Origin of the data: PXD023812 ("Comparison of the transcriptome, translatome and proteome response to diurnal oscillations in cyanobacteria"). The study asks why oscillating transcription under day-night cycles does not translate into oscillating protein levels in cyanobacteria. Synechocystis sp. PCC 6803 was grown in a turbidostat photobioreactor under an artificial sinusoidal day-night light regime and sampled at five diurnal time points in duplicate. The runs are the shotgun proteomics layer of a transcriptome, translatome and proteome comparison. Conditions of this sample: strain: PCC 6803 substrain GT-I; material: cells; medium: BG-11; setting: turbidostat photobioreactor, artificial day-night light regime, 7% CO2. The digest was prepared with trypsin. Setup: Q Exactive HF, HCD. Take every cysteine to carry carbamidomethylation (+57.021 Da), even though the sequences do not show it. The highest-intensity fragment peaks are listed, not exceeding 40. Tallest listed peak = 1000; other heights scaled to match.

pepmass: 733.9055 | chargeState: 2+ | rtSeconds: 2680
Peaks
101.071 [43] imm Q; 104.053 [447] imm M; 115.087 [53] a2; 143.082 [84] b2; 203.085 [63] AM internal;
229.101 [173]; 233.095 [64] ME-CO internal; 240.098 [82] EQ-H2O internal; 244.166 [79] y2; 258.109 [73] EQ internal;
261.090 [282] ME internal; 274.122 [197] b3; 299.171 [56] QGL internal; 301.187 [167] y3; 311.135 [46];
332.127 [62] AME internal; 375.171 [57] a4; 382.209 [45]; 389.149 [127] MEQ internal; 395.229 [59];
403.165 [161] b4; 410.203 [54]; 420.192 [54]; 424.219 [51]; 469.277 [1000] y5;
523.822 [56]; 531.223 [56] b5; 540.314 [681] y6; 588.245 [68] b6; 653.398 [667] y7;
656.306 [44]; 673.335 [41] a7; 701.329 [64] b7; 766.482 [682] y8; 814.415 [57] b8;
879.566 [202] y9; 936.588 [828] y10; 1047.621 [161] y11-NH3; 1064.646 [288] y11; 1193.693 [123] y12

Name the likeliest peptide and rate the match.
AAMEQGLLLAPAGPK
Conf.: confident